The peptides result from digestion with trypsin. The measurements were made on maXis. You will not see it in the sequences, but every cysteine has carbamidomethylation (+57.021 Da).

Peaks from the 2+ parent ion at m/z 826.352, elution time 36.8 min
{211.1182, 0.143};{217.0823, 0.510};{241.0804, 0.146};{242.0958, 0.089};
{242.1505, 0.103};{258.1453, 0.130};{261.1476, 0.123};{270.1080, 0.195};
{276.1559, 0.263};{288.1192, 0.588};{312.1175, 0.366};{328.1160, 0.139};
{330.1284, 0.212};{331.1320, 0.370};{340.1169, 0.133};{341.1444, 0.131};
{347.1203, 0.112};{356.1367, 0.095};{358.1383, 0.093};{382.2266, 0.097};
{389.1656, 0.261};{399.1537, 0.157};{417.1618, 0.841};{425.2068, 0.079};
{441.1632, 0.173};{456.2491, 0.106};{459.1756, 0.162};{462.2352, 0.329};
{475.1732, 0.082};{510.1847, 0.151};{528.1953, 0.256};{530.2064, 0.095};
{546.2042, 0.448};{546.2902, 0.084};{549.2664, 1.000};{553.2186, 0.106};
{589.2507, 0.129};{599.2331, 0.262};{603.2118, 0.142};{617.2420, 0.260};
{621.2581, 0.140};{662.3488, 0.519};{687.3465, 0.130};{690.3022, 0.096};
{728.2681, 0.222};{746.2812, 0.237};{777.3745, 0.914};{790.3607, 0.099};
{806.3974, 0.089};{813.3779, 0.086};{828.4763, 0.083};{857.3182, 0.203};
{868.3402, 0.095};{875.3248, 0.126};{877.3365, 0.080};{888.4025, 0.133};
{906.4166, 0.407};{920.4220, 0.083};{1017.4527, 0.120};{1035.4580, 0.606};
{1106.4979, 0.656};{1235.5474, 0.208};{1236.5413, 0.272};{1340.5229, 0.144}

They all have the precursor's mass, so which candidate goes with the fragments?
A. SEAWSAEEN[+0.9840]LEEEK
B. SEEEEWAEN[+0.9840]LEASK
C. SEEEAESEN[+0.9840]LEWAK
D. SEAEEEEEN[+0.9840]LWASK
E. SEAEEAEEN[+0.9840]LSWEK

The answer is E. Matching b and y ions: 3 for A, 2 for B, 4 for C, 6 for D and 16 for E.

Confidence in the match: 0.99
Marked peaks: y4 = 549.27 | y6 = 777.37 | b4 = 417.16 | y9 = 1106.50 | y8 = 1035.46 | b3 = 288.12 | y5 = 662.35 | b2 = 217.08 | b5 = 546.20 | y7 = 906.42 | internal-EAE-H2O = 312.12 | y3 = 462.24 | y10+i = 1236.54 | y2 = 276.16 | b6-H2O = 599.23 | a4 = 389.17 | b6 = 617.24 | b5-H2O = 528.20 | b7 = 746.28 | b7-H2O = 728.27 | internal-EAE = 330.13 | y10 = 1235.55 | b8-H2O = 857.32 | b3-H2O = 270.11 | internal-EAEE = 459.18 | b4-H2O = 399.15 | y7-H2O = 888.40 | y2-H2O = 258.15 | a6 = 589.25 | b8 = 875.32 | y8-H2O = 1017.45